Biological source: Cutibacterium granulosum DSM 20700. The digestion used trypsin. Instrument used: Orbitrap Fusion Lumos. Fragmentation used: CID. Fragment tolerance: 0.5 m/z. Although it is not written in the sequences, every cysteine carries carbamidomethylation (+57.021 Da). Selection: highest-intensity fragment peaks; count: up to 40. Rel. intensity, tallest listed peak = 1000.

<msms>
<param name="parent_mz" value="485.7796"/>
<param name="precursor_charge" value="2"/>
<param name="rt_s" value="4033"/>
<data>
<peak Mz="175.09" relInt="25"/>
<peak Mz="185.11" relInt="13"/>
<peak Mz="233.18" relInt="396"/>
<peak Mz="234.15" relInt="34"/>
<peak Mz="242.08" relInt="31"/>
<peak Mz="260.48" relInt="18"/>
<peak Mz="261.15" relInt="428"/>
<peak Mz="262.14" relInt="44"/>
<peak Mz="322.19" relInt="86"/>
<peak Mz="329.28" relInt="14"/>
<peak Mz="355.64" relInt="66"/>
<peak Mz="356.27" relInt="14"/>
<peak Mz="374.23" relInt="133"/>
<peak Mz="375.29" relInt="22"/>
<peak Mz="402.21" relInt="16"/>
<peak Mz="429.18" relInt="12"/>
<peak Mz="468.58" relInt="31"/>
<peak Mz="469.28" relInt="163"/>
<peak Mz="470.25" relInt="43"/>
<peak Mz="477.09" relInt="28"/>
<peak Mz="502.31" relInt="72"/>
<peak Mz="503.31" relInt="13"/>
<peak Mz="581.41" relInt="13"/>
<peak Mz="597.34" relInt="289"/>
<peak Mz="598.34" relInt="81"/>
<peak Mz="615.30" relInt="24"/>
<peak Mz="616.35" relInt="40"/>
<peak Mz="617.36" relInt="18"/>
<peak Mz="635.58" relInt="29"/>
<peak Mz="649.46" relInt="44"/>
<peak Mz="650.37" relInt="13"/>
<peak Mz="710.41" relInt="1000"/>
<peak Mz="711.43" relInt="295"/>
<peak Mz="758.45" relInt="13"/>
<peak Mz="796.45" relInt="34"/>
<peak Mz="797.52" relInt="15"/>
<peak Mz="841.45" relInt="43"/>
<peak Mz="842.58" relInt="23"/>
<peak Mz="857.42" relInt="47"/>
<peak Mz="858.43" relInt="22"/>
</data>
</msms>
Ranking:
#1 LFLQFFR (99%)
Modifications: none
Elemental formula: C50H71N11O9
Calculated monoisotopic mass: 969.5436 Da
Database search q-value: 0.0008
Source protein: Leucine--tRNA ligase (leuS, A0A9X5LUF7)
Protein's organism: Cutibacterium granulosum
Cleavage: one end was not made by the enzyme
Fragment annotation: 175.09 y1; 233.18 a2; 261.15 b2; 322.19 y2; 355.64 y5 2+; 356.27 b3-H2O; 374.23 b3; 375.29 b3 isotope; 469.28 y3; 470.25 y3 isotope; 502.31 b4; 503.31 b4 isotope; 597.34 y4; 598.34 y4 isotope; 649.46 b5; 650.37 b5 isotope; 710.41 y5; 711.43 y5 isotope; 796.45 b6; 797.52 b6 isotope; 857.42 y6; 858.43 y6 isotope